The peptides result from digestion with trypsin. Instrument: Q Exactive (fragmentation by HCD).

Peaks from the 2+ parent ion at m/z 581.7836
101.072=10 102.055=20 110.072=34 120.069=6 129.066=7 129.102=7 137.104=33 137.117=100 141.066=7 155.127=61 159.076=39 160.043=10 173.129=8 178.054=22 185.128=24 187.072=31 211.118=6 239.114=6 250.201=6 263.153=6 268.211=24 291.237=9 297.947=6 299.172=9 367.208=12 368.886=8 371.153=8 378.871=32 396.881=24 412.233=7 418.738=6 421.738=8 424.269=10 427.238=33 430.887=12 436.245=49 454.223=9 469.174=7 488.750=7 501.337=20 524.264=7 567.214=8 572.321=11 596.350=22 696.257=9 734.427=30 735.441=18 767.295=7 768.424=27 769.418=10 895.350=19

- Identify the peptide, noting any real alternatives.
  DAENHEAQLK(+8.01)
Estimated confidence: 99%

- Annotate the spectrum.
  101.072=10 [imm Q] 102.055=20 [imm E] 110.072=34 [imm H] 120.069=6 [?] 129.066=7 [?] 129.102=7 [?] 137.104=33 [?] 137.117=100 [y1-H2O] 141.066=7 [?] 155.127=61 [y1] 159.076=39 [a2] 160.043=10 [?] 173.129=8 [?] 178.054=22 [?] 185.128=24 [?] 187.072=31 [b2] 211.118=6 [?] 239.114=6 [?] 250.201=6 [y2-H2O] 263.153=6 [?] 268.211=24 [y2] 291.237=9 [?] 297.947=6 [?] 299.172=9 [?] 367.208=12 [y6++] 368.886=8 [?] 371.153=8 [?] 378.871=32 [?] 396.881=24 [?] 412.233=7 [?] 418.738=6 [?] 421.738=8 [?] 424.269=10 [?] 427.238=33 [?] 430.887=12 [?] 436.245=49 [?] 454.223=9 [?] 469.174=7 [?] 488.750=7 [y8++] 501.337=20 [?] 524.264=7 [y9++] 567.214=8 [b5] 572.321=11 [?] 596.350=22 [y5] 696.257=9 [b6] 734.427=30 [?] 735.441=18 [?] 767.295=7 [b7] 768.424=27 [?] 769.418=10 [?] 895.350=19 [b8]

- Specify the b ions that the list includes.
  b2, b5, b6, b7 and b8.